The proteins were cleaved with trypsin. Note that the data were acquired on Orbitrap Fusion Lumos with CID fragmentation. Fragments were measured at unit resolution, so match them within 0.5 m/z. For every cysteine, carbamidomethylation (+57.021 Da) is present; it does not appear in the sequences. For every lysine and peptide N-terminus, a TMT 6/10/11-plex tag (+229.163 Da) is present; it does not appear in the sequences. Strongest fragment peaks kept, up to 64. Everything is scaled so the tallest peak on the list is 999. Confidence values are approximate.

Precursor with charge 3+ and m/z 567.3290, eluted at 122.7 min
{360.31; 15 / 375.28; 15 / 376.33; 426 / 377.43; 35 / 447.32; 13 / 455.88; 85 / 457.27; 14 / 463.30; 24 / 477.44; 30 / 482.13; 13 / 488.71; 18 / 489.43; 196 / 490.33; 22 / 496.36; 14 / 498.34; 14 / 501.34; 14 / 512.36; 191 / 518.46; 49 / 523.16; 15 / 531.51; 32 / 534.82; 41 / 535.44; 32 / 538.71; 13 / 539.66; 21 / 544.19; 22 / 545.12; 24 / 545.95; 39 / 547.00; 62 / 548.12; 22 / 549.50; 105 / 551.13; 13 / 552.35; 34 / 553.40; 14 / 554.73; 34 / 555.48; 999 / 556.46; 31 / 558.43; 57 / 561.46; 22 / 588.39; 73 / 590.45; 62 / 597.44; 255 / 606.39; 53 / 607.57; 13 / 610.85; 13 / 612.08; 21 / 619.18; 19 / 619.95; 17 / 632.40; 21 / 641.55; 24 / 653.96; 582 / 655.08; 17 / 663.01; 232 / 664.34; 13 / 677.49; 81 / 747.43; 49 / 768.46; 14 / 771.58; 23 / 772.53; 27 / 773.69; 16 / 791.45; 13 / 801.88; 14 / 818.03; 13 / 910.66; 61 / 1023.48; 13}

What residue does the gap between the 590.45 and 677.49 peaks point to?
A difference of 87.04 is observed; it matches serine (S), residue mass 87.03.

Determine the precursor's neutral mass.
Subtract 1.00728 from the m/z and multiply the result by 3: 1698.965 Da.

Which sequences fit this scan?
EAM[+15.9949]GIYISTLK, probability 99%

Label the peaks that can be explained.
y1	376.33
y1 13C	377.43
b6^2	455.88
y6^2	477.44
y2	489.43
y2 13C	490.33
b7^2	512.36
b8^2	555.48
y3	590.45
b9-H2O^2	597.44
b10-H2O^2	653.96
b10^2	663.01
y4	677.49
b5	747.43
y5-H2O	772.53
y5-H2O 13C	773.69

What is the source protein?
Activator of 90 kDa heat shock protein ATPase homolog 1 (AHSA1, O95433), residues 146 to 156.